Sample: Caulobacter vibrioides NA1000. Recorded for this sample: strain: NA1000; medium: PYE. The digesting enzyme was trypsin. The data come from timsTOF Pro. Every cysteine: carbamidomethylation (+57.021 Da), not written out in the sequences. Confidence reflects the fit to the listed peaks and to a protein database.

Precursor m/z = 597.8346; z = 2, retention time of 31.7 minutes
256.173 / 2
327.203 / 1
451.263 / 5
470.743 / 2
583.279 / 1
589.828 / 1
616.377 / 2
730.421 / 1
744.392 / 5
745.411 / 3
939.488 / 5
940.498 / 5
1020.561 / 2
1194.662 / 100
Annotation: 451.263 [y3], 939.488 [y7], 256.173 [b2], 744.392 [b6], 1020.561 [b8], 1194.662 [precursor], 940.498 [y7 13C]
Top candidate: VRPLYDYLR - high, 90%
Monoisotopic mass: 1193.6557 Da | Intensity explained: 92% | Cleavages seen: 3 of 8 | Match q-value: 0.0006 | Order not shown by the fragments: V1-R2, P3-D6, Y7-L8